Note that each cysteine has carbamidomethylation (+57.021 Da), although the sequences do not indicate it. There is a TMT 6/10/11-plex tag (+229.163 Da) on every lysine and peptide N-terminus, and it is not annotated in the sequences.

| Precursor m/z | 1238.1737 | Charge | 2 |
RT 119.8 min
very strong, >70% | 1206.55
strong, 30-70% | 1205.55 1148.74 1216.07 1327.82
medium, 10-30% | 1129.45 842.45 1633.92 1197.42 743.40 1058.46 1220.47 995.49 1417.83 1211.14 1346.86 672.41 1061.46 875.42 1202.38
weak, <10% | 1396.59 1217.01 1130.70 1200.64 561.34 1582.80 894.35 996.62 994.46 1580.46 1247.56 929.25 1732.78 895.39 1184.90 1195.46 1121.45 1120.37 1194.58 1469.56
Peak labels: y(3)+ +ANK 561.34, y(6)+ +NTV 875.42, y(8)+ +SV 1061.46, y(9)+ +S 1148.74, y(10)+ +V 1247.56, y(11)+ +V 1346.86, y(12)+ +A 1417.83, y(14)+ +SE 1633.92, y(15)+ +V 1732.78, y(18)++ +ANA 995.49, b(4)+ 672.41, b(5)+ +A 743.40, b(6)+ +V 842.45, b(7)+ +S 929.25, b(8)+ +E 1058.46, b(9)+ +A 1129.45, b(11)+ +VV 1327.82, b(12)-H2O+ 1396.59, b(14)-H2O+ 1582.80, a(10)+ 1200.64
Top candidate: EQANAVSEAVVSSVNTVANK [99%]
Mods: only the fixed ones | Formula: C99[13C]8H181N27[15N]2O37 | Theoretical neutral mass: 2474.3382 Da | Precursor mass error: -2.2 ppm | Matched intensity: 49% | Bond coverage: 12 of 19 | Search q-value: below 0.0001 | Protein's organism: Mus musculus

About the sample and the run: This one is from Mus musculus. Sample conditions: strain: C57BL/6J background; material: hippocampus; time: postnatal day 20; extract: total proteome (phospho-enrichment flow-through), high-pH reversed-phase fraction; tmt mix: 5 control and 5 Ndr1/2 double knockout hippocampi; fraction: high-pH fraction 4. Proteins were subjected to digestion with trypsin. The instrument was Orbitrap Eclipse, and the fragmentation method was CID. Fragment m/z values are accurate only to about 0.5.